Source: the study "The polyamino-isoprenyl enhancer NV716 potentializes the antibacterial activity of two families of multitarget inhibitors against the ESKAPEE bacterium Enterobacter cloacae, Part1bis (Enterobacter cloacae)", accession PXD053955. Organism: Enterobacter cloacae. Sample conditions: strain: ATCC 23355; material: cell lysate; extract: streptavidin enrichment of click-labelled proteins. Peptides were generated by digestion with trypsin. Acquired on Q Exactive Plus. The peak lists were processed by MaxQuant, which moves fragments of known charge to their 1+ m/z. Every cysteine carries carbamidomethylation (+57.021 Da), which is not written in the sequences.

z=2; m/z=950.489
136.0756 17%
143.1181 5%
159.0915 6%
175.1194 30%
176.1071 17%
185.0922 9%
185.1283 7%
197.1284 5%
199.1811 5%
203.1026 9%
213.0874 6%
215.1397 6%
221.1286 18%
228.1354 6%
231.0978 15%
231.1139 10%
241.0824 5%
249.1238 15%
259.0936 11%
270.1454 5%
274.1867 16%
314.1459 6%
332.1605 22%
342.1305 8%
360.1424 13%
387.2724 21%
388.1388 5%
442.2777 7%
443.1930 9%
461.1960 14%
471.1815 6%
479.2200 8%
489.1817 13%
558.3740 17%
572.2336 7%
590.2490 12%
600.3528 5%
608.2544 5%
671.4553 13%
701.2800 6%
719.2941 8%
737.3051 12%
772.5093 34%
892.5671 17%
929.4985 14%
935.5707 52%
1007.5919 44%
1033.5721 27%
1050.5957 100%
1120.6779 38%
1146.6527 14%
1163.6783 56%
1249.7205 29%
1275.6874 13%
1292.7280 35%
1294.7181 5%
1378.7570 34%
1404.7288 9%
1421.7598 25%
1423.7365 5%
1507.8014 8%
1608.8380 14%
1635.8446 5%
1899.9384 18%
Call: FTTEEEIDYTIK[Carbamyl]LVR
Probability: 0.90
Modifications: carbamylation on K12
Molecular formula: C85H134N20O29
Calculated monoisotopic mass: 1898.9626 Da
Share of listed intensity explained: 68%
Bond coverage: 12 of 14
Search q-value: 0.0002
Measured neutral mass: 1898.963 Da
Order not fixed by the main ion series: F1-T2, T3-E4
Ion assignments: 136.0756 [imm. Y] | 175.1194 [y1] | 185.0922 [internal TT-H2O] | 197.1284 [internal TI-H2O] | 203.1026 [internal TT] | 213.0874 [internal TE-H2O] | 215.1397 [internal TI] | 221.1286 [a2] | 231.0978 [internal TE] | 231.1139 [b2-H2O] | 241.0824 [internal EE-H2O] | 249.1238 [b2] | 259.0936 [internal EE] | 274.1867 [y2] | 332.1605 [b3-H2O] | 342.1305 [internal TEE-H2O] | 360.1424 [internal TEE] | 387.2724 [y3] | 388.1388 [internal EEE] | 461.1960 [b4-H2O] | 479.2200 [b4] | 489.1817 [internal TEEE] | 558.3740 [y4] | 590.2490 [b5-H2O] | 608.2544 [b5] | 671.4553 [y5] | 719.2941 [b6-H2O] | 737.3051 [b6] | 772.5093 [y6] | 935.5707 [y7] | 1033.5721 [y8-NH3] | 1050.5957 [y8] | 1146.6527 [y9-NH3] | 1163.6783 [y9] | 1275.6874 [y10-NH3] | 1292.7280 [y10] | 1404.7288 [y11-NH3] | 1421.7598 [y11]